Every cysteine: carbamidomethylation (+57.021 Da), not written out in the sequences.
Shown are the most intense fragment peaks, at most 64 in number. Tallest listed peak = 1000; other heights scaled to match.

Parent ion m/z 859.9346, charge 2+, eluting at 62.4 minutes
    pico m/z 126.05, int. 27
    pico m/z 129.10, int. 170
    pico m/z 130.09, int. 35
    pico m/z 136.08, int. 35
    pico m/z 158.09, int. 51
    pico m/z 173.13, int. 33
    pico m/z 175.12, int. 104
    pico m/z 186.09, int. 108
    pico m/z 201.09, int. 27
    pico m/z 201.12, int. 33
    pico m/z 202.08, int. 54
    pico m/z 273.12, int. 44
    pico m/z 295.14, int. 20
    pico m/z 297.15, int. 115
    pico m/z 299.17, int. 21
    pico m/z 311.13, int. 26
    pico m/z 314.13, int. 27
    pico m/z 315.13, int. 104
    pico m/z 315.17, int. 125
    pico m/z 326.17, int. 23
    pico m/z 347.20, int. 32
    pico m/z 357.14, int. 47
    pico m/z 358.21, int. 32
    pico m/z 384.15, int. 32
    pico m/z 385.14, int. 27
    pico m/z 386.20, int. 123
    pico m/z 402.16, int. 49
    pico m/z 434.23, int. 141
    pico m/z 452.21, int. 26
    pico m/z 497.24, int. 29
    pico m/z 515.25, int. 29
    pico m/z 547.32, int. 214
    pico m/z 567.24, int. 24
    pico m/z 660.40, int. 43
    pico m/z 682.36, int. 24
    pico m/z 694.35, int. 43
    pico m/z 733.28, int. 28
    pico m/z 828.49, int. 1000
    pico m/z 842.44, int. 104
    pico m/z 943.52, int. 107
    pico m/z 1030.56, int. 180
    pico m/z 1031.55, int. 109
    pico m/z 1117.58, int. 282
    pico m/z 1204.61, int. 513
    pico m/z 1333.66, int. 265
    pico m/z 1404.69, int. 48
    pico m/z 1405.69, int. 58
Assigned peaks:
175.12  y1
347.20  y3
434.23  y4
547.32  y5
660.40  y6
828.49  y8
943.52  y9
1030.56  y10
1117.58  y11
1204.61  y12
1333.66  y13
1404.69  y14
201.12  b2
315.17  b3
386.20  b4
515.25  b5
158.09  y1-NH3
297.15  b3-H2O
497.24  b5-H2O
173.13  a2
358.21  a4
186.09  int NA
201.09  int AE
202.08  int SN
273.12  int SNA
315.13  int NAE
402.16  int SNAE
1405.69  y14 isotope
Matches:
1) LSNAESSSDPAILSTAR (confidence 99%)
Modifications: none | Molecular formula: C70H119N21O29 | Precursor error: +3.7 ppm | From protein: CST complex subunit STN1 (Stn1, Q8K2X3) | Protein positions: 99-115

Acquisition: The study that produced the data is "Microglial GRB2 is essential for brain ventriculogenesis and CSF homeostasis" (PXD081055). Derived from Mus musculus. Sample conditions: material: whole brain; genotype: wild type (Grb2 fl/fl control). The digesting enzyme was trypsin. Note that the data were acquired on Q Exactive Plus with HCD fragmentation.